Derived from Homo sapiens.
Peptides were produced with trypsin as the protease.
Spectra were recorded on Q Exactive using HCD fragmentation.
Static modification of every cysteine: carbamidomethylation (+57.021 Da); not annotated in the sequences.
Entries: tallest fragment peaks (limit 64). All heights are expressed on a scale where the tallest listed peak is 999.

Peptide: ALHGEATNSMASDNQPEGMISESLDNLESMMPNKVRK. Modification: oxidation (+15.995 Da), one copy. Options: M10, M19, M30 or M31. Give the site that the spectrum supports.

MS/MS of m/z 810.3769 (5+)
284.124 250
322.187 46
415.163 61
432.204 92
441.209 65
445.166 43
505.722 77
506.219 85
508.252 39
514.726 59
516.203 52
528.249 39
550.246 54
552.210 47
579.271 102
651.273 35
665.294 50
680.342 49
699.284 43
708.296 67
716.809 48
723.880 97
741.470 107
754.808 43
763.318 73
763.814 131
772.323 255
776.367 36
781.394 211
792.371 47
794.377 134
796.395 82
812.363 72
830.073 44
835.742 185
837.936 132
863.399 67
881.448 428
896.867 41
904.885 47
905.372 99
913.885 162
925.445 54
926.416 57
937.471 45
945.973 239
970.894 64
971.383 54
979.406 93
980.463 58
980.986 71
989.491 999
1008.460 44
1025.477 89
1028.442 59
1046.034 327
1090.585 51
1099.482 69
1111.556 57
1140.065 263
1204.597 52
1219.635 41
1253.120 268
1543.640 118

M10 accounts for b15++ at 772.323, y20++ at 1140.065 and y22++ at 1253.120, which M19 cannot do. The signal assigned to y15++ at 881.448, y17++ at 989.491 and y18++ at 1046.034 is compatible with M10 and not with M30. A modification at M10 accounts for y15++ at 881.448, y17++ at 989.491 and y18++ at 1046.034, whereas one at M31 does not. The modification sits at M10, so the peptide is ALHGEATNSM(+15.99)ASDNQPEGMISESLDNLESMMPNKVRK.

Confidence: near certain, 99%
Assignments:
internal PEG	284.124
b3+	322.187
internal PEGM	415.163
b9-H2O++	432.204
b9++	441.209
internal SDNQ	445.166
b10-H2O++	505.722
b10-NH3++	506.219
b5+	508.252
b10++	514.726
internal PEGMI	528.249
b11++	550.246
b13++	651.273
b7+	680.342
b14-H2O++	699.284
b14++	708.296
y12++	723.880
y6+	741.470
b15-H2O++	763.318
b15-NH3++	763.814
b15++	772.323
b8-H2O+	776.367
y13++	781.394
b8+	794.377
y22+++	835.742
y14++	837.936
b9-H2O+	863.399
y15++	881.448
b18-H2O++	904.885
b18-NH3++	905.372
b18++	913.885
y16-NH3++	937.471
y16++	945.973
b19-NH3++	970.894
b19++	979.406
y17-NH3++	980.986
y17++	989.491
b10+	1028.442
y18++	1046.034
y9+	1090.585
b11+	1099.482
y19++	1111.556
y20++	1140.065
y21++	1204.597
y10+	1219.635
y22++	1253.120
b15+	1543.640